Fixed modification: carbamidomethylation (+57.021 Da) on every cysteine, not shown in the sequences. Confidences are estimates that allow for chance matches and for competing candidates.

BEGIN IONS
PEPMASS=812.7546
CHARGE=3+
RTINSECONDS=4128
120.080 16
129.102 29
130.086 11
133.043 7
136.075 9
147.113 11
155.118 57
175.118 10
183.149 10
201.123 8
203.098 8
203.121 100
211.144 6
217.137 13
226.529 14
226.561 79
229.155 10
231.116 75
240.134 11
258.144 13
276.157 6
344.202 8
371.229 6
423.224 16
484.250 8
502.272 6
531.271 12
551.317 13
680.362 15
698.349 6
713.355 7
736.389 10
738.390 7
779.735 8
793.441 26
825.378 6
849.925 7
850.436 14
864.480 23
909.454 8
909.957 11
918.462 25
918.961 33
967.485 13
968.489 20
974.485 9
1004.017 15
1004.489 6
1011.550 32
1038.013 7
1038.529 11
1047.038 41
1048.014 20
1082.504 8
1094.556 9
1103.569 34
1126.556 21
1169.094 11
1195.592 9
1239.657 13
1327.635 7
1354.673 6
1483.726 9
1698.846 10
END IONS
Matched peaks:
147.113 → y1 +K
276.157 → y2 +E
423.224 → y3 +F
551.317 → y4 +K
680.362 → y5 +E
793.441 → y6 +L
864.480 → y7 +A
1011.550 → y8 +F
1239.657 → y10 +LD
1354.673 → y11 +D
1483.726 → y12 +E
1698.846 → y14 +SK
849.925 → y14(2+)
918.462 → y15(2+) +H
1047.038 → y18(2+) +SAV
1103.569 → y19(2+) +I
1169.094 → y20(2+) +M
779.735 → y20(3+)
231.116 → b2 +VM
344.202 → b3 +I
502.272 → b5 +SA
738.390 → b7 +VH
713.355 → b13(2+)
129.102 → y1-H2O
130.086 → y1-NH3
258.144 → y2-H2O
909.454 → y15-H2O(2+)
909.957 → y15-NH3(2+)
1038.013 → y18-H2O(2+)
1038.529 → y18-NH3(2+)
1094.556 → y19-H2O(2+)
484.250 → b5-H2O
203.121 → a2
201.123 → int IS
371.229 → int LEK
120.080 → imm. F
918.961 → y15(2+) iso1
Proposed peptide: VMISAVHSKEDLDFALEKFEK, confident
Molecular formula: C110H174N26O34S
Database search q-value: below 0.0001
Protein: 8-amino-7-ketopelargonate synthase (Ferpe_1636, H9UDV1)
Residues: 367-387
Species: Fervidobacterium pennivorans
Observed mass: 2435.242 Da

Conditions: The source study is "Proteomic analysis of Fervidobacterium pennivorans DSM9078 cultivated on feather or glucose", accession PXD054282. Organism(s): Fervidobacterium pennivorans DSM 9078. Sample conditions: strain: DSM 9078; genome: CP003260. Enzyme: trypsin. The mass spectrometer used for acquisition was Orbitrap Exploris 480.